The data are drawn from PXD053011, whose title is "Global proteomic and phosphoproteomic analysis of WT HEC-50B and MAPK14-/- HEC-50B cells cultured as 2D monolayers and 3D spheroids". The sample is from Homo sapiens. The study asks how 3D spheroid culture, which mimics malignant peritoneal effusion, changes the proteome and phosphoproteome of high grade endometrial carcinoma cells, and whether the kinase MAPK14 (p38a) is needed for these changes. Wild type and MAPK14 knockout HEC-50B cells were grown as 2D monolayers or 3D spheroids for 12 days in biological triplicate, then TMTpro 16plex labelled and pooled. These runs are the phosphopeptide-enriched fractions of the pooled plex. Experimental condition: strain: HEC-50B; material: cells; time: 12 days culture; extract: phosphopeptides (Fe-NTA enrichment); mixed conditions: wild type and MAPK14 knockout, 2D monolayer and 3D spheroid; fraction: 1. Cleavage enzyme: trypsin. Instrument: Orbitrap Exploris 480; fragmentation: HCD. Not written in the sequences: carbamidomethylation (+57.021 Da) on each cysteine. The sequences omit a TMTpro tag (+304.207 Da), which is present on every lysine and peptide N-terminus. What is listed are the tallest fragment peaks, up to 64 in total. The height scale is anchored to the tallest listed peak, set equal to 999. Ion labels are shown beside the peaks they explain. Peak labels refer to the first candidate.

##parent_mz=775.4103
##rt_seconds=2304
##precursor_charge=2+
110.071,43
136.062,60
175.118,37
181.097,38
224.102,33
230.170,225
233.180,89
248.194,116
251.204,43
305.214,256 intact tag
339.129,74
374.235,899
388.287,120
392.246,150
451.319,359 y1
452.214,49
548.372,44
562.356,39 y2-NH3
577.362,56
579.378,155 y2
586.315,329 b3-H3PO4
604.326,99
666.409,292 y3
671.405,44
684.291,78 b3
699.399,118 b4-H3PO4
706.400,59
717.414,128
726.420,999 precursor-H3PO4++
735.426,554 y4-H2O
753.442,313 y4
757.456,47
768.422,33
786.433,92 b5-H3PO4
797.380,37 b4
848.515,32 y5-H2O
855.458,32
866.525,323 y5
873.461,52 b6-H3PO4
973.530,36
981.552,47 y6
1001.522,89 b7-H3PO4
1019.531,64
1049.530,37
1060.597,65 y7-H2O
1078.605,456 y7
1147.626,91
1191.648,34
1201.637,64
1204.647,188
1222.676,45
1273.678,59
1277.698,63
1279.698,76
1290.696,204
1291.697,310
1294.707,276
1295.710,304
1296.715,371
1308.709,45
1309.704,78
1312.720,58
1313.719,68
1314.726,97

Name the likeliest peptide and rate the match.
1) S[Phospho]PDLSSQK - almost certain

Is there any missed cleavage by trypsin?
Count: 0.